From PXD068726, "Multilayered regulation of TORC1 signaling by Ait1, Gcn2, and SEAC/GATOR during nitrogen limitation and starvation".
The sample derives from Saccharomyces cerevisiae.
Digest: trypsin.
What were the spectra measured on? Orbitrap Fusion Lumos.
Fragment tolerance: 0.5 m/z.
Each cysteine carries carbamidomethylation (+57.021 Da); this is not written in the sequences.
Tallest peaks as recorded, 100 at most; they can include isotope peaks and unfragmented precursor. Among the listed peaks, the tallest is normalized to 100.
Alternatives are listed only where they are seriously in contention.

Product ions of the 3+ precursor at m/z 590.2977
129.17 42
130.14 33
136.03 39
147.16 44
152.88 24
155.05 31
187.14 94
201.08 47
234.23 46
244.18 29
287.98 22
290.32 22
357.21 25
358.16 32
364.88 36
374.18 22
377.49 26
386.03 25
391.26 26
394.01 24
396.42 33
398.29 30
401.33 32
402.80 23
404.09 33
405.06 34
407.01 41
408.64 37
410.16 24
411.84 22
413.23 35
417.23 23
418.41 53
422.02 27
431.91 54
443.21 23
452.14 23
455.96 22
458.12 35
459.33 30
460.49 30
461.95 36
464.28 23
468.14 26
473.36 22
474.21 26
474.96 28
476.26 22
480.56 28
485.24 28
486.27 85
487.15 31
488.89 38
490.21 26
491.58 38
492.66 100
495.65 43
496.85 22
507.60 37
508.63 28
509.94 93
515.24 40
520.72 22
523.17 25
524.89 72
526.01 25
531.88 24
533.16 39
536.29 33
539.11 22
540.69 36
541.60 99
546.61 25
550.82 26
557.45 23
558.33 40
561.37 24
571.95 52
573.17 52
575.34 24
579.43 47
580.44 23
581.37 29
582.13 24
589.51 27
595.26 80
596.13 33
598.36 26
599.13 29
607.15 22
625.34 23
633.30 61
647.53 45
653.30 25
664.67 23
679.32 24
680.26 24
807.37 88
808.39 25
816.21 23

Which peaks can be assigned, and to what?
147.16 y1, 595.26 y4, 807.37 y6, 244.18 b2, 357.21 b3, 486.27 b4, 633.30 b5, 129.17 a1 or y1-H2O, 468.14 y7^2 or b4-H2O, 136.03 imm(Y), 487.15 b4 M+1, 596.13 y4 M+1, 808.39 y6 M+1

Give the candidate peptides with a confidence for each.
RSLEFNSQPDYREK
Confidence in the match: confident, 99%
Other possibilities: nothing close